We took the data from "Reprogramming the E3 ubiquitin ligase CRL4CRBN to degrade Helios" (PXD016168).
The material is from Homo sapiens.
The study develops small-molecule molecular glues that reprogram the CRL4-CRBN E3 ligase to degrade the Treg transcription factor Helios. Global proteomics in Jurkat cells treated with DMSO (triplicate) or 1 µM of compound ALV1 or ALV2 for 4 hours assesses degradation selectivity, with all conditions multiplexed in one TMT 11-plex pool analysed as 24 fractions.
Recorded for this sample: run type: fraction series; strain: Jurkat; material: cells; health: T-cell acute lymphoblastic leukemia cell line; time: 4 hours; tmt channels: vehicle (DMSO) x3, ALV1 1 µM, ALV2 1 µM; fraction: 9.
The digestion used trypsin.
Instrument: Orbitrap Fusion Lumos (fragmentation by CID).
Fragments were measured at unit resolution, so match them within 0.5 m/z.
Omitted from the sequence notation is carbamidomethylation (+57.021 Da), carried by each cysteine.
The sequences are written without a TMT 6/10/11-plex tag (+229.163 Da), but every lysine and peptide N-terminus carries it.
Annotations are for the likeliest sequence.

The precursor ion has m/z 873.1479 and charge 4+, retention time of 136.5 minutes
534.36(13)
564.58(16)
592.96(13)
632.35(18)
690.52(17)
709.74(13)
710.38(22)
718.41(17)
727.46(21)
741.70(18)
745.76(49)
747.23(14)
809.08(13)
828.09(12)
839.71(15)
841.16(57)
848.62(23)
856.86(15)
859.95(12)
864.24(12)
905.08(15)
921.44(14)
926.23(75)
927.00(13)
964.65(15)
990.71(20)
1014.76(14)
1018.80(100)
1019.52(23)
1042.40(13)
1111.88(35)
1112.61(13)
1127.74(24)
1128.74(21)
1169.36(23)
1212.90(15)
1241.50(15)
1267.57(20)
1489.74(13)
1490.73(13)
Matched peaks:
632.35,y6 or b3
747.23,y7
841.16,y15^2
848.62,b14^2
905.08,b15^2
921.44,b6
926.23,y17^2
990.71,y18^2
1018.80,y19^2
1111.88,y20^2
1169.36,y21^2
1212.90,y22^2
1241.50,y23^2
1267.57,b10
Proposed sequence: EICSSDSGSDWGQGIYLTHSQ[Deamidated]GFDIASEGR (0.50); EICSSDSGSDWGQ[Deamidated]GIYLTHSQGFDIASEGR (0.25); other (0.25)
The fragments leave the site open.